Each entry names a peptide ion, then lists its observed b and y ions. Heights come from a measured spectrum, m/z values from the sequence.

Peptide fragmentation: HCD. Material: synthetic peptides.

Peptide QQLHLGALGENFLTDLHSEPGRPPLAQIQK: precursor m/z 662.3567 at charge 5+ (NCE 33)
    x=147.113 y=40 (y1)
    x=257.124 y=13 (b2)
    x=275.171 y=23 (y2)
    x=310.679 y=3 (b5^2)
    x=339.190 y=14 (b6^2)
    x=370.208 y=6 (b3)
    x=374.709 y=24 (b7^2)
    x=388.255 y=11 (y3)
    x=431.251 y=8 (b8^2)
    x=447.774 y=8 (y8^2)
    x=459.761 y=7 (b9^2)
    x=507.267 y=21 (b4)
    x=519.955 y=34 (y14^3)
    x=524.283 y=8 (b10^2)
    x=557.649 y=30 (y15^3)
    x=581.304 y=17 (b11^2)
    x=595.992 y=11 (y16^3)
    x=602.862 y=69 (y11^2)
    x=620.352 y=14 (b5)
    x=629.674 y=88 (y17^3)
    x=654.838 y=4 (b12^2)
    x=667.369 y=100 (y18^3)
    x=667.383 y=100 (y12^2)
    x=677.373 y=11 (b6)
    x=710.899 y=88 (y13^2)
    x=716.392 y=40 (y19^3)
    x=748.410 y=41 (b7)
    x=754.406 y=29 (y20^3)
    x=779.428 y=53 (y14^2)
    x=797.420 y=13 (y21^3)
    x=805.412 y=10 (b22^3)
    x=816.427 y=33 (y22^3)
    x=835.970 y=19 (y15^2)
    x=861.494 y=10 (b8)
    x=893.484 y=30 (y16^2)
    x=894.541 y=28 (y8)
    x=918.516 y=9 (b9)
    x=934.503 y=5 (y26^3)
    x=944.008 y=64 (y17^2)
    x=1000.550 y=32 (y18^2)
    x=1047.558 y=8 (b10)
    x=1074.084 y=7 (y19^2)
    x=1204.716 y=14 (y11)
    x=1420.791 y=5 (y13)

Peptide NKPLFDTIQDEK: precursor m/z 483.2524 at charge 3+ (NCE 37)
    x=147.113 y=68 (y1)
    x=243.145 y=31 (b2)
    x=276.155 y=100 (y2)
    x=316.666 y=3 (y5^2)
    x=340.198 y=7 (b3)
    x=391.182 y=62 (y3)
    x=408.716 y=3 (b7^2)
    x=453.282 y=58 (b4)
    x=465.258 y=6 (b8^2)
    x=519.241 y=99 (y4)
    x=600.350 y=11 (b5)
    x=632.325 y=60 (y5)
    x=715.377 y=19 (b6)
    x=733.373 y=37 (y6)
    x=816.425 y=13 (b7)
    x=848.400 y=29 (y7)
    x=995.468 y=5 (y8)

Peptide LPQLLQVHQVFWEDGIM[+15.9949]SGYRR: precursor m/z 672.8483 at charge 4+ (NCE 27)
    x=175.119 y=10 (y1)
    x=211.144 y=46 (b2)
    x=300.157 y=6 (y7^3)
    x=339.203 y=42 (b3)
    x=452.287 y=26 (b4)
    x=465.282 y=24 (b8^2)
    x=478.243 y=78 (y8^2)
    x=529.311 y=49 (b9^2)
    x=535.756 y=13 (y9^2)
    x=578.846 y=27 (b10^2)
    x=600.277 y=23 (y10^2)
    x=632.965 y=39 (y15^3)
    x=665.988 y=10 (y16^3)
    x=693.317 y=63 (y11^2)
    x=693.429 y=6 (b6)
    x=708.674 y=20 (y17^3)
    x=746.369 y=100 (y18^3)
    x=766.851 y=71 (y12^2)
    x=784.064 y=100 (y19^3)
    x=792.498 y=8 (b7)
    x=816.385 y=58 (y13^2)
    x=826.750 y=99 (y20^3)
    x=859.101 y=62 (y21^3)
    x=867.454 y=9 (b14^2)
    x=880.415 y=48 (y14^2)
    x=895.965 y=14 (b15^2)
    x=948.944 y=27 (y15^2)
    x=998.478 y=13 (y16^2)
    x=1119.050 y=13 (y18^2)

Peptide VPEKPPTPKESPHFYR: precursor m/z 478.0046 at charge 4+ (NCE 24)
    x=175.119 y=1 (y1)
    x=197.128 y=6 (b2)
    x=311.658 y=1 (y4^2)
    x=326.171 y=1 (b3)
    x=338.182 y=2 (y2)
    x=360.185 y=1 (y5^2)
    x=375.213 y=2 (b7^2)
    x=387.533 y=8 (y9^3)
    x=403.701 y=2 (y6^2)
    x=421.216 y=1 (y10^3)
    x=468.222 y=2 (y7^2)
    x=475.589 y=1 (b13^3)
    x=485.251 y=8 (y3)
    x=485.917 y=22 (y12^3)
    x=528.616 y=11 (y13^3)
    x=532.270 y=2 (y8^2)
    x=571.630 y=15 (y14^3)
    x=580.796 y=15 (y9^2)
    x=603.981 y=100 (y15^3)
    x=622.310 y=2 (y4)
    x=631.320 y=1 (y10^2)
    x=679.846 y=2 (y11^2)
    x=719.362 y=4 (y5)
    x=728.373 y=30 (y12^2)
    x=749.419 y=1 (b7)
    x=792.420 y=3 (y13^2)
    x=806.394 y=1 (y6)
    x=856.941 y=1 (y14^2)
    x=935.437 y=2 (y7)

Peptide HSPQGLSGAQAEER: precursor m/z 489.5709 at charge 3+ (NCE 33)
    x=175.119 y=23 (y1)
    x=225.098 y=24 (b2)
    x=225.608 y=10 (b4^2)
    x=254.119 y=17 (b5^2)
    x=304.162 y=26 (y2)
    x=310.661 y=6 (b6^2)
    x=316.654 y=6 (y5^2)
    x=354.177 y=17 (b7^2)
    x=382.688 y=3 (b8^2)
    x=424.199 y=7 (y8^2)
    x=433.204 y=31 (y3)
    x=450.210 y=13 (b4)
    x=480.741 y=5 (y9^2)
    x=504.241 y=91 (y4)
    x=507.231 y=100 (b5)
    x=620.315 y=32 (b6)
    x=632.300 y=75 (y5)
    x=703.337 y=22 (y6)
    x=707.347 y=11 (b7)
    x=760.358 y=45 (y7)
    x=764.369 y=25 (b8)
    x=835.406 y=14 (b9)
    x=847.390 y=68 (y8)

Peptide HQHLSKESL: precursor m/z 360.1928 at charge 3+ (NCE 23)
    x=110.071 y=33 (imm H)
    x=132.102 y=41 (y1)
    x=202.095 y=51 (b3^2)
    x=219.134 y=17 (y2)
    x=258.638 y=21 (b4^2)
    x=266.125 y=28 (b2)
    x=302.154 y=7 (b5^2)
    x=338.697 y=16 (y6^2)
    x=366.201 y=18 (b6^2)
    x=403.184 y=77 (b3)
    x=430.722 y=32 (b7^2)
    x=474.238 y=48 (b8^2)
    x=476.271 y=14 (y4)
    x=516.268 y=9 (b4)
    x=563.304 y=100 (y5)
    x=676.388 y=28 (y6)